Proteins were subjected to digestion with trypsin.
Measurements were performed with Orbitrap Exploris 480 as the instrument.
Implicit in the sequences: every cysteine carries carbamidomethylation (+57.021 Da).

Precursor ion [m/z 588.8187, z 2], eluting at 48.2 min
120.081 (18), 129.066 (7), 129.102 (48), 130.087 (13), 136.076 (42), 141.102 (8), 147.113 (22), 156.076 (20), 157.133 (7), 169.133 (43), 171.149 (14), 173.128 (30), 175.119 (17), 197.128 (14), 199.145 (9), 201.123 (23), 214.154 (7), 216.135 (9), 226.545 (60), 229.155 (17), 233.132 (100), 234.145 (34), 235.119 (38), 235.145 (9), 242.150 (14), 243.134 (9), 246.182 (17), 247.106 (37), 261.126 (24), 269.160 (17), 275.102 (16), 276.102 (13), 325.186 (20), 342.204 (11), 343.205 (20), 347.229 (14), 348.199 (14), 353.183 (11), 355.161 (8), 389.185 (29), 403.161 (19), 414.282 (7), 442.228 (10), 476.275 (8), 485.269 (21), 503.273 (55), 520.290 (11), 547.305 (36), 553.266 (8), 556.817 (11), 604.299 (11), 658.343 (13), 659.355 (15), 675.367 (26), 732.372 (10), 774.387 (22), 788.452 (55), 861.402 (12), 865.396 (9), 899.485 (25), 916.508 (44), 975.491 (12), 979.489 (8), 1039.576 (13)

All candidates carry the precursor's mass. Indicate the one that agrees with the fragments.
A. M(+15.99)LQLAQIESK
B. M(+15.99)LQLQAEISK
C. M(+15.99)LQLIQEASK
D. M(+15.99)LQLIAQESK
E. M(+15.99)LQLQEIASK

M(+15.99)LQLQAEISK (B). How many b and y ions match? 8 for A, 10 for B, 7 for C, 7 for D and 8 for E.

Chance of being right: 0.99
Ions assigned:
| m/z | ion |
|---|---|
| 233.132 | a2 |
| 788.452 | y7 |
| 129.102 | y1-H2O |
| 916.508 | y8 |
| 547.305 | y5 |
| 234.145 | y2 |
| 389.185 | b3 |
| 675.367 | y6 |
| 899.485 | y8-NH3 |
| 261.126 | b2 |
| 147.113 | y1 |
| 325.186 | b3-CH4SO |
| 347.229 | y3 |
| 197.128 | b2-CH4SO |
| 130.087 | y1-NH3 |
| 658.343 | y6-NH3 |
| 556.817 | prec-CH4SO^2 |
| 442.228 | int(LQAE) |
| 216.135 | y2-H2O |
| 476.275 | y4 |